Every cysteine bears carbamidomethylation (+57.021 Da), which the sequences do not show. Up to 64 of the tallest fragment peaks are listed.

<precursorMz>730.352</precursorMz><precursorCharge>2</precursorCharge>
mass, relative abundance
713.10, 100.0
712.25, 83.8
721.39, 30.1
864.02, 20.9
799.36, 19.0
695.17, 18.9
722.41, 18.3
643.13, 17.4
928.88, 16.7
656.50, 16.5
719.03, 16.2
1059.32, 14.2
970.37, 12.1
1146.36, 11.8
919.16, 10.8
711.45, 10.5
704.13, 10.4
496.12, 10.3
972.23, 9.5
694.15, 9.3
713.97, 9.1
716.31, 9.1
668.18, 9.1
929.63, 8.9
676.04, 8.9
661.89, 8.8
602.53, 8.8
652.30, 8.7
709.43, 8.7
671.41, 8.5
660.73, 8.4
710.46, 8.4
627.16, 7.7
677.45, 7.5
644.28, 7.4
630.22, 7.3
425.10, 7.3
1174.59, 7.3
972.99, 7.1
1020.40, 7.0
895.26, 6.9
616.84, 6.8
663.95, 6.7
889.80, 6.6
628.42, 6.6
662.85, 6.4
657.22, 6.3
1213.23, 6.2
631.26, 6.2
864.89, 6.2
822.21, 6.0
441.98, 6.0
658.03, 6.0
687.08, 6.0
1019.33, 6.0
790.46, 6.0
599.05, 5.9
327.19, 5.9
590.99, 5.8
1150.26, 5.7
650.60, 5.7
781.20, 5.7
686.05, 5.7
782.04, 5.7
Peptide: EALSSDTLFADYK - 99%
PTMs: none
Theoretical neutral mass: 1458.6878 Da
Backbone bonds with an ion: 9 of 12
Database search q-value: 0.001
Species: Ceratopteris richardii
Measured neutral mass: 1458.689 Da
Order not fixed by the main ion series: E1-A2, D6-T7, Y12-K13
Peak labels:
425.10 → y3
496.12 → y4
643.13 → y5
972.23 → y8
1059.32 → y9
1146.36 → y10
630.22 → y11(2+)
704.13 → b7
1150.26 → b11
686.05 → b7-H2O
721.39 → precursor-H2O(2+)
644.28 → y5 isotope

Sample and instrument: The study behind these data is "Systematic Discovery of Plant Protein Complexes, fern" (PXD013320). Sample species: Ceratopteris richardii. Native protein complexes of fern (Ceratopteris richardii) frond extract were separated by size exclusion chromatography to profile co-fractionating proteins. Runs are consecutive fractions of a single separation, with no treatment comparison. The enzyme used for digestion was trypsin. Source instrument: Orbitrap Fusion. Fragment tolerance: 0.5 m/z.